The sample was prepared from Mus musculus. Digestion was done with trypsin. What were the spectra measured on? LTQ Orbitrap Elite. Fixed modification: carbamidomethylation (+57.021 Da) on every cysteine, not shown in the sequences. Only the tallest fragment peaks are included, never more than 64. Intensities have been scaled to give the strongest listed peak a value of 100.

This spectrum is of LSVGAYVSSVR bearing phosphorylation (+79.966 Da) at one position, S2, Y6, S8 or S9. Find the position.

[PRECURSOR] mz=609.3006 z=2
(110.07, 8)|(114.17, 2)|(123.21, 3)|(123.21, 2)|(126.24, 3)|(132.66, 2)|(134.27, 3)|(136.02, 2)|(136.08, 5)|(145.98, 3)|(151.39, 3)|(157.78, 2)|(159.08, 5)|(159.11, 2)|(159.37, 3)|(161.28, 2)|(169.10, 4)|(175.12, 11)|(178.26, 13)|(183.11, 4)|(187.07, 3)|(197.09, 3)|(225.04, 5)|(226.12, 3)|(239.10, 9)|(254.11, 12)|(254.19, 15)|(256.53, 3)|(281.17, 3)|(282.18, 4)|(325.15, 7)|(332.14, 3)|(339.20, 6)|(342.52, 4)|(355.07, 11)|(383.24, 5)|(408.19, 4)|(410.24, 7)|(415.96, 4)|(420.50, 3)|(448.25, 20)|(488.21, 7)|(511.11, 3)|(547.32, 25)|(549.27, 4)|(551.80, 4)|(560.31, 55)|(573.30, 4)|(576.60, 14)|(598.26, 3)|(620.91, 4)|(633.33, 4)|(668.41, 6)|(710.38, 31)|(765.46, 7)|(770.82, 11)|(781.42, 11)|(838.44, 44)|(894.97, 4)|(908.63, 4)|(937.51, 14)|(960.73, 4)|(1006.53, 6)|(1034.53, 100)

The modification is located at S2, i.e. LS[Phospho]VGAYVSSVR. Compatible with y6 at 710.38, y8 at 838.44 and y9 at 937.51: S2. Not compatible: Y6. A modification at S2 accounts for y5 at 547.32, y6 at 710.38 and y8 at 838.44, whereas one at S8 does not. y5 at 547.32, y6 at 710.38 and y8 at 838.44: consistent with S2, not with S9.

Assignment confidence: secure
Fragment matches:
imm Y: 136.08
y1: 175.12
b2-H3PO4: 183.11
b3-H3PO4: 282.18
b4-H3PO4: 339.20
b5-H3PO4: 410.24
y4: 448.25
y5: 547.32
prec-H3PO4++: 560.31
b6-H3PO4: 573.30
y6: 710.38
y7: 781.42
y8: 838.44
y9: 937.51
y10-H3PO4: 1006.53